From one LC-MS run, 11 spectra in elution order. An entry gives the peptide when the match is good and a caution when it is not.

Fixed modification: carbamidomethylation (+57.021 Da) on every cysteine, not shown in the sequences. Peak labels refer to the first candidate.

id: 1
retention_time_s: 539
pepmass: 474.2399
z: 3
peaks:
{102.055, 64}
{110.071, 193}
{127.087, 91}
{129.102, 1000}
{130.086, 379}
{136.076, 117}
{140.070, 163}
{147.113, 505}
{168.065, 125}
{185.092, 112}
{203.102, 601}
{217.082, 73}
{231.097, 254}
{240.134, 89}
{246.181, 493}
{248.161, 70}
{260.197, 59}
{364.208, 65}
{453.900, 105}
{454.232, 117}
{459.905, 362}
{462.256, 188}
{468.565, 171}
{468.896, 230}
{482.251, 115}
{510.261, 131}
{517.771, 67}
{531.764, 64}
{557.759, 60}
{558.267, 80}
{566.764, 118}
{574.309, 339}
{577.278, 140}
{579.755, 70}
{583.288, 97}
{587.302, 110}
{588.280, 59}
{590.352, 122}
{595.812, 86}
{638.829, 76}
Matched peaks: 147.11 is y1 +K; 246.18 is y2 +V; 462.26 is y4 +SE; 590.35 is y5 +K; 364.21 is y6²⁺ +H; 510.26 is y8²⁺ +YE; 574.31 is y9²⁺ +K; 638.83 is y10²⁺ +E; 129.10 is y1-H2O; 130.09 is y1-NH3; 579.76 is b9-NH3²⁺; 468.57 is precursor-NH3³⁺; 558.27 is int. KYEH; 102.06 is immonium E; 110.07 is immonium H; 136.08 is immonium Y; 468.90 is precursor-NH3³⁺ 13C
Candidate sequences: {"[Carbamyl]-TEKYEHKSEVK": "99%"}
Chemical formula: C61H97N17O22; Order not fixed by the main ion series: Y4-E5, S8-E9

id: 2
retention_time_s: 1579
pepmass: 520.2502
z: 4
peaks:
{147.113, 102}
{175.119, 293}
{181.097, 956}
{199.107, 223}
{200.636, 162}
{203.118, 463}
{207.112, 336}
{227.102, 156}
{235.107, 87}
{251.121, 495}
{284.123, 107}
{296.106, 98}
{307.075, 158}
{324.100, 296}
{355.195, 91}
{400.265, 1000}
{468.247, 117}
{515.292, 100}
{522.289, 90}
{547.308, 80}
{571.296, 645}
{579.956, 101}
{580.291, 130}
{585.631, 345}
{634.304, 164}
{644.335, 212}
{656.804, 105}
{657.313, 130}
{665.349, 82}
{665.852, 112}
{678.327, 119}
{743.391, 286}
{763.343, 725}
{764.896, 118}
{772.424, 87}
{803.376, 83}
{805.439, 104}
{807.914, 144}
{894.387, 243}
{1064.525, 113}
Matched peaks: 175.12 is y1 +R; 400.27 is y3 +PK; 200.64 is y3²⁺; 515.29 is y4 +D; 644.34 is y5 +E; 772.42 is y6 +K; 468.25 is y7²⁺ +Y; 1064.53 is y8 +E; 665.35 is y10²⁺ +HK; 743.39 is y12²⁺ +GV; 807.91 is y13²⁺ +E; 571.30 is y14³⁺ +P; 284.12 is int. PEG; 665.85 is y10²⁺ 13C
Candidate sequences: {"[Carbamyl]-YCPEGVHKEYKEDPKR": "99%"}
Chemical formula: C90H136N26O29S; Order not fixed by the main ion series: Y1-C2, G5-V6, H7-K8, P14-K15

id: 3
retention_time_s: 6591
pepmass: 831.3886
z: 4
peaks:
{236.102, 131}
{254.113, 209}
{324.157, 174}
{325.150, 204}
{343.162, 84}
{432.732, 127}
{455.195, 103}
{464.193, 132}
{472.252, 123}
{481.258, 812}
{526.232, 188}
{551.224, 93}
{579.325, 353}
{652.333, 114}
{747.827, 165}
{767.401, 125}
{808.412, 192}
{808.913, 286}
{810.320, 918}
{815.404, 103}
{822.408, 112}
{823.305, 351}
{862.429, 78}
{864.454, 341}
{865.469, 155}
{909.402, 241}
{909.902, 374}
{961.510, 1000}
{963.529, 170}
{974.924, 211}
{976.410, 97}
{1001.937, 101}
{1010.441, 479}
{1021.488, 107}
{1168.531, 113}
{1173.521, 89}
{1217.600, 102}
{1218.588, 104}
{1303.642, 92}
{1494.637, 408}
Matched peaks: 579.33 is y5; 767.40 is y7 +ST; 864.45 is y8 +P; 432.73 is y8²⁺; 961.51 is y9 +P; 481.26 is y9²⁺; 652.33 is y13²⁺; 464.19 is b3 +YYH; 551.22 is b4 +S; 1494.64 is b12; 747.83 is b12²⁺; 909.40 is b15²⁺ +PPE; 974.92 is b16²⁺ +M; 1010.44 is b17²⁺ +A; 472.25 is y9-H2O²⁺; 324.16 is int. PPE; 343.16 is int. APSS; 455.20 is int. PPEM; 526.23 is int. PPEMA; 909.90 is b15²⁺ 13C
Candidate sequences: {"YYHSPTNTVHMYPPEMAPSSAPPSTPPTHK": "90%"}
Chemical formula: C149H216N38O45S2; Order not fixed by the main ion series: Y1-H3, P5-Y12, P13-E15, P18-A21, S24-T25, P26-K30

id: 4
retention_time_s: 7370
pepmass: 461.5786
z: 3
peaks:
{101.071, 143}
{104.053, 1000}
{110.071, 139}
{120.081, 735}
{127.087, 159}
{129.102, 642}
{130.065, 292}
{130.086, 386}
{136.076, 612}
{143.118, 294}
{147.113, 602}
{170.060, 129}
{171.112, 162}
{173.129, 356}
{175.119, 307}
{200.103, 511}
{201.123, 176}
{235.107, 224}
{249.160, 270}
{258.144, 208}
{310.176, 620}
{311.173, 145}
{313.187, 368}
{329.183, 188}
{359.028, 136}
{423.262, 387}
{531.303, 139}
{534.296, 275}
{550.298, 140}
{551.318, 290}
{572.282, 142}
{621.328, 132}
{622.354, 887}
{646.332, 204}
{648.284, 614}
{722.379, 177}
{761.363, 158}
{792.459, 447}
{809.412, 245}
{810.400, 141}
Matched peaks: 147.11 is y1 +K; 310.18 is y2 +Y; 423.26 is y3 +I; 551.32 is y4 +Q; 622.35 is y5 +A; 792.46 is y7 +GL; 258.14 is b2 +KE; 329.18 is b3 +A; 648.28 is b6 +MMG; 761.36 is b7 +L; 129.10 is y1-H2O; 130.09 is y1-NH3; 534.30 is y4-NH3; 311.17 is b3-H2O; 143.12 is int. GL-CO; 171.11 is int. GL; 200.10 is int. AQ; 313.19 is int. LAQ; 101.07 is immonium Q; 104.05 is immonium M; 136.08 is immonium Y
Candidate sequences: {"KEAMMGLAQIYK": "50%", "KEAMMGLAQLYK": "50%"}
Leucine and isoleucine cannot be told apart here.

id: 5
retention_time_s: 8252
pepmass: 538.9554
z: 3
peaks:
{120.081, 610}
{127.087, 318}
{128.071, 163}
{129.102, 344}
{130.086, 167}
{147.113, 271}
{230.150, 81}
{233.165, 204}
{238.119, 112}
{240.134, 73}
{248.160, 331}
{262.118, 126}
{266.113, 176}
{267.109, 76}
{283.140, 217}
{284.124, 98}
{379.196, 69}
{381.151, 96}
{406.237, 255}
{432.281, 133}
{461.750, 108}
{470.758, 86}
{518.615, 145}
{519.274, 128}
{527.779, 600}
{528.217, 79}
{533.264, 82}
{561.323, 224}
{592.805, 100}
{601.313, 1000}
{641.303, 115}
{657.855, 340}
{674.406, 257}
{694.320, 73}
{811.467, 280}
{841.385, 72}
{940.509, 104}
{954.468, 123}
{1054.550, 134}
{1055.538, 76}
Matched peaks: 147.11 is y1 +K; 248.16 is y2 +T; 432.28 is y4 +AL; 561.32 is y5 +E; 674.41 is y6 +I; 811.47 is y7 +H; 406.24 is y7²⁺; 940.51 is y8 +E; 470.76 is y8²⁺; 601.31 is y10²⁺ +FN; 657.86 is y11²⁺ +L; 129.10 is y1-H2O; 130.09 is y1-NH3; 230.15 is y2-H2O; 461.75 is y8-H2O²⁺; 592.81 is y10-NH3²⁺; 283.14 is b2-H2O; 284.12 is b2-NH3; 262.12 is int. FN; 267.11 is int. EH; 381.15 is int. NEH; 528.22 is int. FNEH; 120.08 is immonium F
Candidate sequences: {"[Carbamyl]-EKLFNEHIEALTK": "99%"}
Chemical formula: C72H115N19O23; Order not fixed by the main ion series: E1-K2, F4-N5, A10-L11

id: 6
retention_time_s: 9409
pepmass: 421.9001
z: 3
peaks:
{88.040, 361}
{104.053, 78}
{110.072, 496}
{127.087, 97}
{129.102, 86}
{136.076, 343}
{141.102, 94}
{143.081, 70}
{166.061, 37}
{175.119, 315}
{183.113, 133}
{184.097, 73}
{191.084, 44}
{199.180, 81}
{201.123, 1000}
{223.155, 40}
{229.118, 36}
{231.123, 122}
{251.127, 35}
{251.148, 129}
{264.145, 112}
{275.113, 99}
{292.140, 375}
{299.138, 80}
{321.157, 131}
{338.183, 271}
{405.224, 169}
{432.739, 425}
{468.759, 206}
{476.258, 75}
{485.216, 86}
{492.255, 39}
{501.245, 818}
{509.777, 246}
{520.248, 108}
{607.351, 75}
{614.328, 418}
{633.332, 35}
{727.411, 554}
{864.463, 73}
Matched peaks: 175.12 is y1 +R; 338.18 is y2 +Y; 501.25 is y3 +Y; 251.13 is y3²⁺; 614.33 is y4 +I; 727.41 is y5 +L; 864.46 is y6 +H; 432.74 is y6²⁺; 321.16 is y2-NH3; 520.25 is b4-NH3; 633.33 is b5-NH3; 223.16 is int. HL-CO; 251.15 is int. HL; 88.04 is immonium D; 110.07 is immonium H; 136.08 is immonium Y
Candidate sequences: {"[Carbamyl]-DLKHLIYYR": "90%", "DLK[Carbamyl]HLIYYR": "5%"}
Localization is not certain.
Chemical formula: C59H90N16O15; Order not fixed by the main ion series: D1-K3

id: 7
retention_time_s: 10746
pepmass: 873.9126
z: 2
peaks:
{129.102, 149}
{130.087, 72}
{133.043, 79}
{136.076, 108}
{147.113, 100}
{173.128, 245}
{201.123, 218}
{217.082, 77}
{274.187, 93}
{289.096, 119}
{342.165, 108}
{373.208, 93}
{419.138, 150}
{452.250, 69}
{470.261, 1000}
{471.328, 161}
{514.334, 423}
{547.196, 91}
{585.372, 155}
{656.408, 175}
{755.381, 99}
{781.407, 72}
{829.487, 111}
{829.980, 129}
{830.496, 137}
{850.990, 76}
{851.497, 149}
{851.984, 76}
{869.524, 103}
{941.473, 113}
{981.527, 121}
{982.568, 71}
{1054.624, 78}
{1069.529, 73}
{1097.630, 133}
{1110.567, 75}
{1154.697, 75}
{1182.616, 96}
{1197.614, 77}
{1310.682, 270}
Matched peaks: 147.11 is y1 +K; 373.21 is y3 +PE; 470.26 is y4 +P; 941.47 is y8; 1069.53 is y9 +Q; 1182.62 is y10 +L; 1310.68 is y11 +Q; 129.10 is y1-H2O; 130.09 is y1-NH3; 452.25 is y4-H2O; 419.14 is b3-H2O; 547.20 is b4-H2O; 133.04 is immonium C(cam)
Candidate sequences: {"EFCQLQWAVDPPEK": "99%"}
Chemical formula: C79H115N19O24S; Order not fixed by the main ion series: E1-C3, W7-D10, P12-E13

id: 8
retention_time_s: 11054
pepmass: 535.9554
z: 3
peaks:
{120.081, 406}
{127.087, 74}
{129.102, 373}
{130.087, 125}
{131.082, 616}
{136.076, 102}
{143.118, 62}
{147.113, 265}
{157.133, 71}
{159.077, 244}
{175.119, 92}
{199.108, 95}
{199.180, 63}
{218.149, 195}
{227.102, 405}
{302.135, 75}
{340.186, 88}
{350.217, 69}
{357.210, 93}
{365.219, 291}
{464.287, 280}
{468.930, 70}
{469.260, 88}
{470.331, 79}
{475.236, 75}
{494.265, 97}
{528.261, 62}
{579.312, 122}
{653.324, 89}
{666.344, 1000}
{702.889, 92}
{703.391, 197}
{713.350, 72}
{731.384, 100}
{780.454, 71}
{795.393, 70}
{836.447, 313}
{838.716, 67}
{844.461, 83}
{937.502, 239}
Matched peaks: 147.11 is y1 +K; 218.15 is y2 +A; 365.22 is y3 +F; 464.29 is y4 +V; 579.31 is y5 +D; 666.34 is y6 +S; 836.45 is y8 +GI; 937.50 is y9 +T; 469.26 is y9²⁺; 702.89 is y13²⁺; 468.93 is y13³⁺; 129.10 is y1-H2O; 130.09 is y1-NH3; 131.08 is int. TG-CO; 159.08 is int. TG; 199.11 is int. PE-CO; 227.10 is int. PE; 302.14 is int. SDV; 340.19 is int. PEL; 120.08 is immonium F
Candidate sequences: {"[Carbamyl]-SAPELKTGISDVFAK": "99%"}
Chemical formula: C71H116N18O24; Order not fixed by the main ion series: S1-A2, P3-K6, G8-I9

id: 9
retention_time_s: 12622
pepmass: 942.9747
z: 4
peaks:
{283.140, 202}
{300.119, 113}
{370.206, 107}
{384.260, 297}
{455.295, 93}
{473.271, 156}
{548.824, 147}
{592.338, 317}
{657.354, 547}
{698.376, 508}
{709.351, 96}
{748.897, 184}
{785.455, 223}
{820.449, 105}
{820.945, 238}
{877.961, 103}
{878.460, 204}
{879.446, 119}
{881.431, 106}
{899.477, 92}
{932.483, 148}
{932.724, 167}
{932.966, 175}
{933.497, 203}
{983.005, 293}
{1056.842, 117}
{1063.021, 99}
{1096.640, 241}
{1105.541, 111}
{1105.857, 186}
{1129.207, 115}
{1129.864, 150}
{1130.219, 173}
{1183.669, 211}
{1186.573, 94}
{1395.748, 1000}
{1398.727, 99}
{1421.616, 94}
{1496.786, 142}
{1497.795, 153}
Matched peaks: 473.27 is y5; 657.35 is y7 +PS; 785.46 is y8 +K; 1096.64 is y11 +PTI; 548.82 is y11²⁺; 1183.67 is y12 +S; 592.34 is y12²⁺; 1395.75 is y14 +PD; 698.38 is y14²⁺; 1496.79 is y15 +T; 748.90 is y15²⁺; 983.01 is y19²⁺; 1063.02 is y20²⁺ +C; 1105.54 is y30³⁺; 1129.21 is y31³⁺ +A; 384.26 is b3 +[Carbamyl]-LVK; 455.30 is b4 +A; 1398.73 is b12-H2O; 283.14 is int. PAN; 300.12 is int. PDS; 1497.80 is y15 13C
Candidate sequences: {"[Carbamyl]-LVKAFQYVETHGEVCPANWTPDSPTIKPSPAASK": "90%"}
Chemical formula: C169H258N44O52S; Order not fixed by the main ion series: L1-K3, F5-V14, P16-W19, P21-D22, P24-I26, P28-S29, P30-K34

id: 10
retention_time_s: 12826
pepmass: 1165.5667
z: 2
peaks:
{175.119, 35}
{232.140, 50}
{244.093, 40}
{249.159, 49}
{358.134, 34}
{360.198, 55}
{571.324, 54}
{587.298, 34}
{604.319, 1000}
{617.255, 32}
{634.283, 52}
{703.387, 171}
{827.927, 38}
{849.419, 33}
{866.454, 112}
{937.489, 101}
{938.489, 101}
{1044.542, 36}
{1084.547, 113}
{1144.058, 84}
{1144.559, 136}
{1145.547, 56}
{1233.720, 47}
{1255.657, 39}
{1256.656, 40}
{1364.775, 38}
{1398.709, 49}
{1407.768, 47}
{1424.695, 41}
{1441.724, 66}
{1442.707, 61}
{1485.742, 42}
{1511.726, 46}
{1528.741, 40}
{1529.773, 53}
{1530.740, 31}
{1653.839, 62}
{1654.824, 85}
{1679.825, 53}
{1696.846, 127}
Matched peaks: 175.12 is y1 +R; 232.14 is y2 +G; 360.20 is y4 +GA; 604.32 is y6 +PF; 703.39 is y7 +V; 866.45 is y8 +Y; 937.49 is y9 +A; 1084.55 is y10 +F; 1255.66 is y11 +K[Carbamyl]; 1441.72 is y13 +GE; 1528.74 is y14 +S; 1696.85 is y16 +PA; 634.28 is b5; 587.30 is y6-NH3; 849.42 is y8-NH3; 1424.70 is y13-NH3; 1511.73 is y14-NH3; 1679.83 is y16-NH3; 617.26 is b5-NH3; 249.16 is a2; 244.09 is int. QD; 358.13 is int. QDN; 938.49 is y9 13C; 1256.66 is y11 13C
Candidate sequences: {"YLQDNPASGEK[Carbamyl]FAYVPFGAGR": "90%", "[Carbamyl]-YLQDNPASGEKFAYVPFGAGR": "5%"}
Localization is not certain.
Chemical formula: C106H152N28O32; Order not fixed by the main ion series: Y1-N5, P6-A7, G9-E10, P16-F17, G18-A19

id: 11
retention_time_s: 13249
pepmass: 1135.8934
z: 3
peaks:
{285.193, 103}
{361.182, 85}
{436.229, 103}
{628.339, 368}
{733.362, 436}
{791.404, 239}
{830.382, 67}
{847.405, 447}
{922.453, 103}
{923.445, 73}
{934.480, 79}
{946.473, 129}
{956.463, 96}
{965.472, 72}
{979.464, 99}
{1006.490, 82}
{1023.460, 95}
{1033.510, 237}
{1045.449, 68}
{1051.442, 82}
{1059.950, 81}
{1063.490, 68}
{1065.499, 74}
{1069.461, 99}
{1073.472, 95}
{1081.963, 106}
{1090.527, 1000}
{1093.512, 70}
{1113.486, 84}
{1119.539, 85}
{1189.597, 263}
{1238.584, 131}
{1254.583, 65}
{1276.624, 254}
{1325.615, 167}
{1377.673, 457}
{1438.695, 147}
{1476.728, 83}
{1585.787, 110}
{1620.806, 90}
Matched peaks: 436.23 is y3 +NFR; 733.36 is y6 +PAE; 847.41 is y7 +N; 946.47 is y8 +V; 1033.51 is y9 +S; 1090.53 is y10 +G; 1189.60 is y11 +V; 1276.62 is y12 +S; 1377.67 is y13 +T; 1476.73 is y14 +V; 1620.81 is y16 +GS; 285.19 is b2 +[Carbamyl]-LK; 965.47 is b9; 1585.79 is b15; 830.38 is y7-NH3; 956.46 is b19-H2O²⁺; 1006.49 is b20-NH3²⁺
Candidate sequences: {"[Carbamyl]-LKTEQGGAHFSVSSLAEGSVTSVGSVNPAENFR": "90%"}
Chemical formula: C145H229N43O52; Order not fixed by the main ion series: L1-K2, T3-H9, F10-L15, A16-E17, G18-S19, P28-E30, N31-R33

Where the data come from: Sample origin: Homo sapiens. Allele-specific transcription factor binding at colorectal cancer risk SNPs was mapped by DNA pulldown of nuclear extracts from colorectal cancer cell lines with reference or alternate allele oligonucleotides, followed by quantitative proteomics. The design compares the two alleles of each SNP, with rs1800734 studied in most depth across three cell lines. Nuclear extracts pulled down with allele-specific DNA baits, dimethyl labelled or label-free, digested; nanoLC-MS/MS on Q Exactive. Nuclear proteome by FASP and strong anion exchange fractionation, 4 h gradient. Conditions of this sample: strain: LoVo. Peptides were generated by digestion with trypsin. Fragmentation mode: HCD.